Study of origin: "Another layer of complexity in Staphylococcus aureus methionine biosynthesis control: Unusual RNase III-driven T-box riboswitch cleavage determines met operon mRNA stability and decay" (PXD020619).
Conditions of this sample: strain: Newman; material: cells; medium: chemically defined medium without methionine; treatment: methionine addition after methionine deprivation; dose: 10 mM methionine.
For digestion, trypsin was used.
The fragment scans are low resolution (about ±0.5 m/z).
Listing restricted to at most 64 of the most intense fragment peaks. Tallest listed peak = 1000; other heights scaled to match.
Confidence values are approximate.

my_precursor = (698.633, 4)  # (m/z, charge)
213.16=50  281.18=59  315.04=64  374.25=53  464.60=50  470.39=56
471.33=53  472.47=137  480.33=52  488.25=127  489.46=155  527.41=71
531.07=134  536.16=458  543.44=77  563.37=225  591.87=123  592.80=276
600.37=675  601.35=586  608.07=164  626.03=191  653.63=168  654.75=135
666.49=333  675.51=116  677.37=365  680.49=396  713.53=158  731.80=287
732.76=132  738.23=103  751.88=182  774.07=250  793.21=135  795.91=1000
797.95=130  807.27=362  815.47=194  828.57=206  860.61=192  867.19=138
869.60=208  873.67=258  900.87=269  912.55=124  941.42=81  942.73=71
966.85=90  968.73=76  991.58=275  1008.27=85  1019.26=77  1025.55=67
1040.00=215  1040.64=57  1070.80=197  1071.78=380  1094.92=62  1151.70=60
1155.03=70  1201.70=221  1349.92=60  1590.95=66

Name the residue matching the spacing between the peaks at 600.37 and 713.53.
Difference 113.16, in line with leucine or isoleucine (L/I) (residue mass 113.08).

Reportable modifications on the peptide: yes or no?
Yes, it is modified: a heavy SILAC label on R6 and a heavy SILAC label on R25.

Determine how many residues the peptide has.
The peptide is 25 residues long.

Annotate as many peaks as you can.
m/z 213.16: b2
m/z 472.47: y4
m/z 543.44: y5
m/z 600.37: y6
m/z 626.03: b11^2
m/z 666.49: b12-18^2
m/z 675.51: b12^2
m/z 713.53: y7
m/z 731.80: b13^2
m/z 774.07: y21^3
m/z 795.91: b14^2
m/z 828.57: y8
m/z 860.61: y23^3
m/z 991.58: y9
m/z 1040.00: b18^2
m/z 1201.70: y11
m/z 1349.92: b12
m/z 1590.95: b14

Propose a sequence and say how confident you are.
LVEMVR(+10)PQLSSVIQPLYDIGAVGMR(+10) [99%]

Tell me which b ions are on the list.
b2, b11, b12, b13, b14 and b18.

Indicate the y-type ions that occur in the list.
y4, y5, y6, y7, y8, y9, y11, y21 and y23.

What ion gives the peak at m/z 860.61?
The ion at m/z 860.61 is y23^3, corresponding to the last 23 residues (EMVRPQLSSVIQPLYDIGAVGMR), charge 3+.